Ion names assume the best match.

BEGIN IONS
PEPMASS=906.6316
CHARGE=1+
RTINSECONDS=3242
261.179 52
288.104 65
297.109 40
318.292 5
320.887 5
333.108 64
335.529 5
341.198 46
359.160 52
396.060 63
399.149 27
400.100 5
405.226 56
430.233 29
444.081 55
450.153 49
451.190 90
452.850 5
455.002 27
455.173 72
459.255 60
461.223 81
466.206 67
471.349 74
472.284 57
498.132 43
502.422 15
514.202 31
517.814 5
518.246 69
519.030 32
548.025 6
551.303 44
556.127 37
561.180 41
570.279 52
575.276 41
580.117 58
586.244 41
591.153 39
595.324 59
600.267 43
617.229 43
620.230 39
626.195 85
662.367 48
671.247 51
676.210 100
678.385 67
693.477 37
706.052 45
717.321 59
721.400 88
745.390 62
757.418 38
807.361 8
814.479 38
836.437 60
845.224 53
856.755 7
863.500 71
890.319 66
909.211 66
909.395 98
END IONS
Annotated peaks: y4 = 471.349
Likeliest peptide: PIPKLLLL (60%); other (40%)
Measured neutral mass: 905.624 Da

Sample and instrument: The biological source of the sample is Homo sapiens. Sample conditions: material: pleural effusion cells; clinical group: epithelioid malignant pleural mesothelioma; extract: HLA class I peptides (W6/32 immunoprecipitation). The spectra come from peptides that were not subjected to protease digestion. The spectra were recorded on Bruker Daltonics timsTOF series.